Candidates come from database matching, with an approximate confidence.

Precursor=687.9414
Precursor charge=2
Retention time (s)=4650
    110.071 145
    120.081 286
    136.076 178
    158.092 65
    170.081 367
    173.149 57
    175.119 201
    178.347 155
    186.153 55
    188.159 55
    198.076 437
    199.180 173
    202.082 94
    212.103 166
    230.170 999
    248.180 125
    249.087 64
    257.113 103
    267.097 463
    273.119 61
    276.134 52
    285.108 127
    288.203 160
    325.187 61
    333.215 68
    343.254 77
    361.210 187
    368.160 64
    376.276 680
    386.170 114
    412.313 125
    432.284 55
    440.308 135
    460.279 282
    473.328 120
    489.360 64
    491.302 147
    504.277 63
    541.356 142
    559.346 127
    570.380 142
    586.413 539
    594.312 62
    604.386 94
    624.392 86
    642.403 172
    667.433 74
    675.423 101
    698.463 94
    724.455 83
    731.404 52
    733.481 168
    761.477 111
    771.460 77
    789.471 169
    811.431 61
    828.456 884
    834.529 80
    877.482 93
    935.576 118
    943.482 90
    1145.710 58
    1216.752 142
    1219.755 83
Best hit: (+229.16)-PITTFPLK(+229.16)
Posterior probability: 99%
PTMs: a TMT 6/10/11-plex tag on the N-terminus and a TMT 6/10/11-plex tag on K8; Precursor mass error: -0.4 ppm; Intensity explained: 37%; Backbone bonds with an ion: 6 of 7; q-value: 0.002
Annotated peaks:
120.081: immonium F
230.170: intact tag
376.276: y1
412.313: a2
440.308: b2
489.360: y2
541.356: b3
586.413: y3
624.392: b4-H2O
642.403: b4
733.481: y4
761.477: a5
771.460: b5-H2O
789.471: b5
834.529: y5
935.576: y6

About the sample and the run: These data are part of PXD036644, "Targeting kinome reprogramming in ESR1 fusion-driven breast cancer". Species in the dataset: Homo sapiens and Mus musculus. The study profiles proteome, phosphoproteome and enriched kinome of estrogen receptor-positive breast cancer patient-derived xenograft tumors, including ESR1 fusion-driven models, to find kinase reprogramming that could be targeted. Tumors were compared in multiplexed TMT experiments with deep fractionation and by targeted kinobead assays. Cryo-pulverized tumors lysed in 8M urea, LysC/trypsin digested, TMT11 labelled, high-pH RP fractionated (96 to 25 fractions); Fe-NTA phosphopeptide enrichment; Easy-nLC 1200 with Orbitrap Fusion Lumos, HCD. Recorded for this sample: material: patient-derived xenograft tumor; clinical group: ER-positive breast cancer; fraction: 05. Digested with trypsin. The spectra were recorded with HCD fragmentation.